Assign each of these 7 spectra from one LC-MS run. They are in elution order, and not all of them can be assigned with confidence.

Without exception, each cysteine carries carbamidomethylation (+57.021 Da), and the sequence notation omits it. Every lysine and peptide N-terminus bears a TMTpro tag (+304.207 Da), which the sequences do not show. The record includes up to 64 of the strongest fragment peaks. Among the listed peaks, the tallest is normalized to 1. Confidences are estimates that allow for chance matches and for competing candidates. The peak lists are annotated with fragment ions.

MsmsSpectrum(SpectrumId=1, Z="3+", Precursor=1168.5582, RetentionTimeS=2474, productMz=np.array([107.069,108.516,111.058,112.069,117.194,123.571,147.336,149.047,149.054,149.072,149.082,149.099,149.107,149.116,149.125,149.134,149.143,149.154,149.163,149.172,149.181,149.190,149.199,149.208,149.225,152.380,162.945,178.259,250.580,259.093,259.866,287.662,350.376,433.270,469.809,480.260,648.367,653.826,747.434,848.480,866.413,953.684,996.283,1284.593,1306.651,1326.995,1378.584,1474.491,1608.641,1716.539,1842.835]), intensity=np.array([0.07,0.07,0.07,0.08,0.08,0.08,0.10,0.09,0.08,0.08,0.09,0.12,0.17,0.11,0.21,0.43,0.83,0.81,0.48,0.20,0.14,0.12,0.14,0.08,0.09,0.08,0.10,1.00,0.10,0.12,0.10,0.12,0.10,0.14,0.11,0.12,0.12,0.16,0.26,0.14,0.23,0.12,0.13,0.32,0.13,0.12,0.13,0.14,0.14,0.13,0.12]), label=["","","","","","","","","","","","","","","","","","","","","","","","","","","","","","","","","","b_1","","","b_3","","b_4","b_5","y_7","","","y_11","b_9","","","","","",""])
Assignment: QSQVTEEEAAAAQTEGPSTPSSFPAQEEHR (low)

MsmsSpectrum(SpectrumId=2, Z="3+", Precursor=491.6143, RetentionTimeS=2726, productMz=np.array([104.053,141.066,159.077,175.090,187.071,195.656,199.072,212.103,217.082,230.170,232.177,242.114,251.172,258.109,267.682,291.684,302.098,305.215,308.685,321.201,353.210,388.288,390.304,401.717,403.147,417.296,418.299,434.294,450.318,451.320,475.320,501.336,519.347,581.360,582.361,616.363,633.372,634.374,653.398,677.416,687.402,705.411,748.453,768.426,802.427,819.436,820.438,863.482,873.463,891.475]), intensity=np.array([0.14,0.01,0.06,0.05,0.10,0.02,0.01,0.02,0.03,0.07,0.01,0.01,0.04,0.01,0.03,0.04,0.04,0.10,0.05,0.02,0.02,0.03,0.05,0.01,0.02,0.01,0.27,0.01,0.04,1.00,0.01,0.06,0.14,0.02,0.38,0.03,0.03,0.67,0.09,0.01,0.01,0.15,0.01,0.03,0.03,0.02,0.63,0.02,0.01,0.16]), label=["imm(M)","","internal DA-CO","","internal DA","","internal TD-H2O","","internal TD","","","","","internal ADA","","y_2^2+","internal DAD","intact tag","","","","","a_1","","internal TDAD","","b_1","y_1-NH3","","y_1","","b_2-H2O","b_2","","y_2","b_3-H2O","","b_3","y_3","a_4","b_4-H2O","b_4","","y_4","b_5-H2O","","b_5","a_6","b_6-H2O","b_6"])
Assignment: LTDADAMK (very high)
PTMs: only the fixed ones
Formula: C51[13C]14H111N11[15N]4O20S
Error: +0.6 ppm
Intensity explained: 89%
Residues the ladder does not order: none

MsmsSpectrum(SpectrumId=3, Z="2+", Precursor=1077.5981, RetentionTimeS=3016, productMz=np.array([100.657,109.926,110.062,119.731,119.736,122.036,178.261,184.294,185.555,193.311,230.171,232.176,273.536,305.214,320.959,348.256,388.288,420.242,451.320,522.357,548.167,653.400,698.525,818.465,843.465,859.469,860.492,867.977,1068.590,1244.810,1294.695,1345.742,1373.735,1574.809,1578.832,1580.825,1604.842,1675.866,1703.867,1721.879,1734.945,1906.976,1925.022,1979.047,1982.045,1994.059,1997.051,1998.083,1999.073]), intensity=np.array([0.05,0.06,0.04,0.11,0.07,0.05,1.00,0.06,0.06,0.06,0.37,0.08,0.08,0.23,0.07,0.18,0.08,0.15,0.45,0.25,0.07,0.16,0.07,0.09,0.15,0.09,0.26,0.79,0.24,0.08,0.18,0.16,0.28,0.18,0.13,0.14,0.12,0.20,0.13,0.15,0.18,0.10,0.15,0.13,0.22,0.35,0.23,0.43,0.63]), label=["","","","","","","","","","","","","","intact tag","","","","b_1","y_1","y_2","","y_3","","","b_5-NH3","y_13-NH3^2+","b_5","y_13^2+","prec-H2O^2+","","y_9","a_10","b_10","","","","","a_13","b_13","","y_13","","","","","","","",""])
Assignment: DNGIRPSSLEQMAK (high)
PTMs: only the fixed ones
Formula: C79[13C]14H158N22[15N]4O29S
Error: +2.6 ppm
Intensity explained: 40%
Residues the ladder does not order: N2-R5, P6-E10

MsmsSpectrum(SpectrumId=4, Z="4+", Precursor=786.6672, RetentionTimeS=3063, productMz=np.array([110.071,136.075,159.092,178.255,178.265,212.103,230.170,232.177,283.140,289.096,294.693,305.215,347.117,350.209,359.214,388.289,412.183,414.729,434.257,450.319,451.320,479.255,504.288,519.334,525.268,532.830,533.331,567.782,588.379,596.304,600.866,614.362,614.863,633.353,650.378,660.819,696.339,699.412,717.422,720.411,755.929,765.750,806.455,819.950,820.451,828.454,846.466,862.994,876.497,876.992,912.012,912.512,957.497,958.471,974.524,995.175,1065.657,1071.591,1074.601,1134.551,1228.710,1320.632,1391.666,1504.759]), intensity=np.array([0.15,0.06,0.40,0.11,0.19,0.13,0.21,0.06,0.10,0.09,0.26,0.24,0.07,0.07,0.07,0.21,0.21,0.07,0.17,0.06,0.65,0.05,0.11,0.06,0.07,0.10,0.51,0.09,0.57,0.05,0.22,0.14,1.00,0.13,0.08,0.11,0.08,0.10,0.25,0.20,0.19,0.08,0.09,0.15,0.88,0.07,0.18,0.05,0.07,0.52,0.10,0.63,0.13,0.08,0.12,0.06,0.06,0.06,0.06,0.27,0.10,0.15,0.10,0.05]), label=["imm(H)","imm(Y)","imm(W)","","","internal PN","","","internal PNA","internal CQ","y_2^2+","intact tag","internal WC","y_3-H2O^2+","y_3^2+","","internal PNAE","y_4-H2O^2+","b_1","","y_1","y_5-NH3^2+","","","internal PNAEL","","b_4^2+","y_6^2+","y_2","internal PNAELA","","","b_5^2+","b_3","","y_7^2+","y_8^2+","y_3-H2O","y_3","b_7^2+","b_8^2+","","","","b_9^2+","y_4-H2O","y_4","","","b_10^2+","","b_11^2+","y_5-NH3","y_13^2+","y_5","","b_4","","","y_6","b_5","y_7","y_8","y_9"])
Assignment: EAQKYPNAELAWCQEEHK (very high)
PTMs: only the fixed ones
Formula: C121[13C]21H218N30[15N]6O41S
Error: +2.2 ppm
Intensity explained: 81%
Residues the ladder does not order: A2-Q3, P6-N7

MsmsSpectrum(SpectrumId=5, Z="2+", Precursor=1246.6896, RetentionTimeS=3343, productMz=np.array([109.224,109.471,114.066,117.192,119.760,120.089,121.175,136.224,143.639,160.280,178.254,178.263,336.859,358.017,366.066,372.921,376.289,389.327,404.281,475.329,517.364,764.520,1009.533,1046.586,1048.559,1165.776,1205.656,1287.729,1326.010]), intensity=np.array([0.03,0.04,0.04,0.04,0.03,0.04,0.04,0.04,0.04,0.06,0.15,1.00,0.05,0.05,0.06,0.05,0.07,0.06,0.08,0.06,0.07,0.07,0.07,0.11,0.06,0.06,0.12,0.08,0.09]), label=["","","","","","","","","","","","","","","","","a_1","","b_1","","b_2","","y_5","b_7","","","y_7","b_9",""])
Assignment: VLNSQEALQPVHYEEK (high)
PTMs: only the fixed ones
Formula: C99[13C]14H180N24[15N]4O34
Error: +3.2 ppm
Intensity explained: 23%
Residues the ladder does not order: N3-A7, L8-Q9, P10-V11, H12-K16

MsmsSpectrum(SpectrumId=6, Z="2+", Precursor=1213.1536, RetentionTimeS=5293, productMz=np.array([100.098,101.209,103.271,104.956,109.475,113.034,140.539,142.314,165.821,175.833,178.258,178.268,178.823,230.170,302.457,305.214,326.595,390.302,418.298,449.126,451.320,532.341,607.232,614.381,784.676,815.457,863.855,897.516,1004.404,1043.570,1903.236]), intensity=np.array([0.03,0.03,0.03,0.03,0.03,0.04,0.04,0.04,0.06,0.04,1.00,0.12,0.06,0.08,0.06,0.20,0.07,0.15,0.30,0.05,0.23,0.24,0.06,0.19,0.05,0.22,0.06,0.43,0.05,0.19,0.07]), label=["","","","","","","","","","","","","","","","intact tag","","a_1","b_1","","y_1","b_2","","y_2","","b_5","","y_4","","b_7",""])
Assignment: INPADIDLENEPWYK (very high)
PTMs: only the fixed ones
Formula: C99[13C]14H171N21[15N]4O33
Error: +4.3 ppm
Intensity explained: 51%
Residues the ladder does not order: P3-D5, I6-D7, L8-E11, P12-W13

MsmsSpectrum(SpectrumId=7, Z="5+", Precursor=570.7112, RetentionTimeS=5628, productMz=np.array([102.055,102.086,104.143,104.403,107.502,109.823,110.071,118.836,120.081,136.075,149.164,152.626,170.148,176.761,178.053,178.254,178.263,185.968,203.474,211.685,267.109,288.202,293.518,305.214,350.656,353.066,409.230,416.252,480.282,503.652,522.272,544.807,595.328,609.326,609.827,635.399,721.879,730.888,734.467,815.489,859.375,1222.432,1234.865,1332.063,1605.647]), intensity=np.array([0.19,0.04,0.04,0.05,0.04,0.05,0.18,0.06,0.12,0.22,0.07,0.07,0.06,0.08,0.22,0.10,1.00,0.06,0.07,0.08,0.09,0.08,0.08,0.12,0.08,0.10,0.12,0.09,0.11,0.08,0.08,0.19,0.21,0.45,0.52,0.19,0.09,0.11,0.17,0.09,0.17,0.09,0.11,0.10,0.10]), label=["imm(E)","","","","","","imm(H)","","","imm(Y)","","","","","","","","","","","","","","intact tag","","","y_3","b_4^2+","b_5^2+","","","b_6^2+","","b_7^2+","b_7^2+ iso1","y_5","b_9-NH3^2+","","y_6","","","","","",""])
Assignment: RLQEQEELENYIEHVLLHRP (high)
PTMs: only the fixed ones
Formula: C120[13C]7H202N34[15N]2O38
Error: +1.4 ppm
Intensity explained: 41%
Residues the ladder does not order: R1-E4, L8-H14, H18-P20

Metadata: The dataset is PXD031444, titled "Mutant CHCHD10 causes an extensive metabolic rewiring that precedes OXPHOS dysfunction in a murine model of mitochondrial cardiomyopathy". Sample: Mus musculus. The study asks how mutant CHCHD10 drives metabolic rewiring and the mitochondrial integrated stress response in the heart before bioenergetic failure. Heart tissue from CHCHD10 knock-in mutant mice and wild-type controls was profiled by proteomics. Recorded for this sample: material: heart. Proteins were digested with trypsin. These are HCD spectra acquired on Orbitrap Fusion Lumos.